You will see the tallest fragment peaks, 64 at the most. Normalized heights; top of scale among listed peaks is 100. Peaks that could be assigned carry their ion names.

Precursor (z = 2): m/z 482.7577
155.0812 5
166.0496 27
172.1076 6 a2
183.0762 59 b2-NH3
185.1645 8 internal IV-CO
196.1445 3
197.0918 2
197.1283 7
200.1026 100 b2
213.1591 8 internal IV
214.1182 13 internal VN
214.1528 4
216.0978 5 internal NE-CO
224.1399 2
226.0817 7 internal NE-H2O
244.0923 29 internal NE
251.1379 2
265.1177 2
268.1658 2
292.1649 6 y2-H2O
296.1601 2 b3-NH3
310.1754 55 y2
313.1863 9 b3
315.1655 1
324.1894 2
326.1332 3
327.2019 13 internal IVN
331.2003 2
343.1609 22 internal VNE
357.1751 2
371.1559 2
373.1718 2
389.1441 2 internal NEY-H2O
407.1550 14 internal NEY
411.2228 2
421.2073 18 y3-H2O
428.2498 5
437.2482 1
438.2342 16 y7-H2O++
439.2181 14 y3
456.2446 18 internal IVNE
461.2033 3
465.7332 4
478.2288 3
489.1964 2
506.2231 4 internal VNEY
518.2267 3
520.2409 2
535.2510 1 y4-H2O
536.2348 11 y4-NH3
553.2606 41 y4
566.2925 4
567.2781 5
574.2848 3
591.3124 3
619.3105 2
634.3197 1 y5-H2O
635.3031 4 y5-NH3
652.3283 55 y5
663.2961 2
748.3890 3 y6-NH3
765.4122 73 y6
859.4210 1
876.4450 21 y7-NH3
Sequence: AQIVNEYK, 99%
Modified residues: none
Theoretical neutral mass: 963.5025 Da
Error: -1.8 ppm
Matched intensity: 85%
Bonds covered: 5 of 7
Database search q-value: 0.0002
From protein: Small ribosomal subunit protein uS15 (rpsO, Q9HV58)
Protein positions: 9-16
Species: Pseudomonas aeruginosa

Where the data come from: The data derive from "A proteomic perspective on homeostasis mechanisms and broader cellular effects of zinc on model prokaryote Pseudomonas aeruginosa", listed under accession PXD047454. The origin of the sample is Pseudomonas aeruginosa PAO1. Experimental condition: material: cells; medium: M9 minimal medium; time: 16 h (mid-log phase). enzyme=trypsin. Spectra from Q Exactive.